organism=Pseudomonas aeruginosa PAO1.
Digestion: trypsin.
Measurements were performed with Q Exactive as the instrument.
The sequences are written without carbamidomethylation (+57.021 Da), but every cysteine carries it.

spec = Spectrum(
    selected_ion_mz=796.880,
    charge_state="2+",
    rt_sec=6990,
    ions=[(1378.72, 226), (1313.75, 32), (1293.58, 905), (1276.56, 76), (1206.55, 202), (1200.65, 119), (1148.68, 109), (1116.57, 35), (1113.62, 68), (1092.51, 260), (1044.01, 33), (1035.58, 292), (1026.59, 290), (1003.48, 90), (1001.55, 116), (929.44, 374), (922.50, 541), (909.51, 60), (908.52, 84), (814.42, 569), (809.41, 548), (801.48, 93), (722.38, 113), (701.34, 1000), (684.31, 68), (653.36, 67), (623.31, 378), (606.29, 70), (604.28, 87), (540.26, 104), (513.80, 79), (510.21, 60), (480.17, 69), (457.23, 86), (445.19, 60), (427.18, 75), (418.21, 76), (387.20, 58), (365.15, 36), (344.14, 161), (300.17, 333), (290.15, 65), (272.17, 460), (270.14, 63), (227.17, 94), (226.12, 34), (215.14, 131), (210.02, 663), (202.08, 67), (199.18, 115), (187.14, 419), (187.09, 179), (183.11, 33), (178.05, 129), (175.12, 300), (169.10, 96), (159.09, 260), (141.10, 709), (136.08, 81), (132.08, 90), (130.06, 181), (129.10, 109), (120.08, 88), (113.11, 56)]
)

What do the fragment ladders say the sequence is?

Neutral precursor mass: 1591.745 Da, from m/z 796.880 at charge 2+.

y series, C-terminal end first, starting from the mass of water plus a proton (19.018):
y1 175.12: +156.10 = R
y2 290.15: +115.03 = D
y3 418.21: +128.06 = Q
y4 604.28: +186.07 = W
y5 701.34: +97.06 = P
y6 814.42: +113.08 = L/I
y7 929.44: +115.02 = D
y8 1092.51: +163.07 = Y
y9 1206.55: +114.04 = N
y10 1293.58: +87.03 = S
From the final y ion to the full peptide (MH+): 299.17 = possibly L/I + W (order not shown)

For the b series, read from the N-terminus and start from a proton (1.007):
b2 300.17: +299.16 = possibly L/I + W (order not shown)
b3 387.20: +87.03 = S

That gives <gap 299.16>SNYDLPWQDR; these steps do not settle the rest. I and L are not distinguished.

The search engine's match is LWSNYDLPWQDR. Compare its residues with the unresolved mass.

- LW: calculated 299.163, observed 299.16
Its calculated mass is 1591.742 Da, and the precursor gives 1591.745.

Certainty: near certain
Identified fragments: 701.34 -> y5, 1293.58 -> y10, 814.42 -> y6, 272.17 -> a2, 929.44 -> y7, 300.17 -> b2, 175.12 -> y1, 159.09 -> immonium W, 1092.51 -> y8, 1206.55 -> y9, 604.28 -> y4, 136.08 -> immonium Y, 418.21 -> y3, 1276.56 -> y10-NH3, 480.17 -> SNYD internal, 684.31 -> y5-NH3, 202.08 -> SN internal, 290.15 -> y2, 387.20 -> b3, 365.15 -> SNY internal